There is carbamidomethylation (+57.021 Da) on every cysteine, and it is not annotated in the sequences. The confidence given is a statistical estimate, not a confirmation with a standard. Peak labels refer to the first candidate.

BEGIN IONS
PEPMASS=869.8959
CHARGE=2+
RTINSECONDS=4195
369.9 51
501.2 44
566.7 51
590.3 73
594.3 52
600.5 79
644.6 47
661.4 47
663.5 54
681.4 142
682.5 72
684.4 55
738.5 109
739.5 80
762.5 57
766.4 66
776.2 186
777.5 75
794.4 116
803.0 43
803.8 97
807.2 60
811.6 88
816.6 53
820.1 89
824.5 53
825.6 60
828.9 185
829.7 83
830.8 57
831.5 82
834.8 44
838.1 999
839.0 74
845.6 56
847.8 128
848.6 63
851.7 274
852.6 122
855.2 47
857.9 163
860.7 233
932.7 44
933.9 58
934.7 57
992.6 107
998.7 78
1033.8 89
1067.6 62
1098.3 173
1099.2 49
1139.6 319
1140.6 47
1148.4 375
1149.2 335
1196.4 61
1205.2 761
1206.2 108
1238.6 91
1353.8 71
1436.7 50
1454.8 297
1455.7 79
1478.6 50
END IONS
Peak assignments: y(6) at 590.3, y(7) at 661.4, y(8) at 762.5, y(10) at 992.6, y(11) at 1139.6, y(12) at 1238.6, y(13) at 1353.8, y(14) at 1454.8, b(4) at 501.2, b(5) at 600.5, b(13) at 1478.6, y(9)-H2O at 845.6, y(14)-H2O at 1436.7, y(11)+i at 1140.6, y(14)+i at 1455.7
Likeliest peptide: HM[+15.9949]TDVFETTASELGGK (0.90)
PTMs: oxidation on M2 | Molecular formula: C73H115N19O28S | Calculated monoisotopic mass: 1737.7880 Da | Precursor error: -6.2 ppm | Organism: Staphylococcus aureus | Measured neutral mass: 1737.777 Da | Order not fixed by the main ion series: H1-M2, E7-T8, S11-L13, G14-K16

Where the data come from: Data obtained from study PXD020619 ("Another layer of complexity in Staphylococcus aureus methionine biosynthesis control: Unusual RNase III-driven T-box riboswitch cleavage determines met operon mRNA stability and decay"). This one is from Staphylococcus aureus subsp. aureus str. Newman. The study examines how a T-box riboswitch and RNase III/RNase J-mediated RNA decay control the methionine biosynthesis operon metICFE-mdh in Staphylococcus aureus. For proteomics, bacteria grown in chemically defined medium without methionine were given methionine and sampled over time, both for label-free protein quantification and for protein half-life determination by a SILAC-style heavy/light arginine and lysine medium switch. Recorded for this sample: strain: Newman; material: cells; medium: chemically defined medium without methionine; treatment: methionine addition after methionine deprivation; dose: 10 mM methionine; time: 60 min after methionine addition; method: Orbitrap Elite, label-free. Proteolytic enzyme: trypsin. Note that fragmentation was by CID. Low-resolution MS/MS; allow 0.5 m/z on fragment masses.